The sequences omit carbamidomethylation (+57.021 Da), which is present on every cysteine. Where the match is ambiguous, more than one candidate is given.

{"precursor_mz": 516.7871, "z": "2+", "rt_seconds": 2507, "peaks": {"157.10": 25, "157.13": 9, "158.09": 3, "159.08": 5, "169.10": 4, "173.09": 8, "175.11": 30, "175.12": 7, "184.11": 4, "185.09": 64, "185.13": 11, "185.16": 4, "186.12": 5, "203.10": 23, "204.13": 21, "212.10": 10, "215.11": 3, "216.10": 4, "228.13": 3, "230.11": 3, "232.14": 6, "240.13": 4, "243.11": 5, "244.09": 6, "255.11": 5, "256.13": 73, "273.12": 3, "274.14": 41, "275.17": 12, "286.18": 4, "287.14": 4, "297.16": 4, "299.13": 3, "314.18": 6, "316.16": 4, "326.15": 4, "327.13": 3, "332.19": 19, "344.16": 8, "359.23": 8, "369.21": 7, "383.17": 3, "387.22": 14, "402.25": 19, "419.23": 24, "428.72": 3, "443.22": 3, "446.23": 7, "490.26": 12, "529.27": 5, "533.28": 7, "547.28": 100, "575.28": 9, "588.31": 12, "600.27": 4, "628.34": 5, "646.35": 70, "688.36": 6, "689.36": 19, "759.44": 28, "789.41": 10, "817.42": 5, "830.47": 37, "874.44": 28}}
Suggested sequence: TTALVGASGAGK (0.99)
Modified residues: none
Molecular formula: C43H77N13O16
Monoisotopic mass: 1031.5611 Da
Error: -1.4 ppm
Intensity explained: 72%
Bond coverage: 9 of 11
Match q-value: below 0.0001
Source protein: Efflux ABC transporter, transmembrane ATP-binding protein (SPO3030, Q5LP22)
Residues: 409-420
Observed mass: 1031.560 Da
Residues the ladder does not order: G11-K12
Fragment annotation: 547.28 [y7], 256.13 [b3-H2O], 646.35 [y8], 185.09 [b2-H2O], 274.14 [b3], 830.47 [y10], 175.11 [a2], 759.44 [y9], 419.23 [y5], 203.10 [b2], 204.13 [y2], 332.19 [y4], 387.22 [b4], 490.26 [y6], 275.17 [y3], 185.13 [int AL], 157.13 [int AL-CO], 359.23 [a4], 173.09 [int TA], 369.21 [b4-H2O], 314.18 [y4-H2O], 186.12 [y2-H2O], 529.27 [y7-H2O], 159.08 [int AS], 628.34 [y8-H2O], 286.18 [int TAL], 287.14 [int ASGA], 216.10 [int GAS], 273.12 [int GASG], 228.13 [int VGA]
Likely co-fragmented peptide: GVGGATADAVGR, 2+, precursor 515.77. Ions: 157.10 [b2], 175.12 [y1], 232.14 [y2], 402.25 [y4], 443.22 [b6], 588.31 [y6], 689.36 [y7], 817.42 [y9], 874.44 [y10]

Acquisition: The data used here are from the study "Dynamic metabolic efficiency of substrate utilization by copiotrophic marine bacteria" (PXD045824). The study's record names Alteromonas macleodii and Ruegeria pomeroyi DSS-3. The sample: strain: DSS-3; material: cells; medium: acetate. Proteolysis was carried out with trypsin. Acquisition was done on Orbitrap Fusion.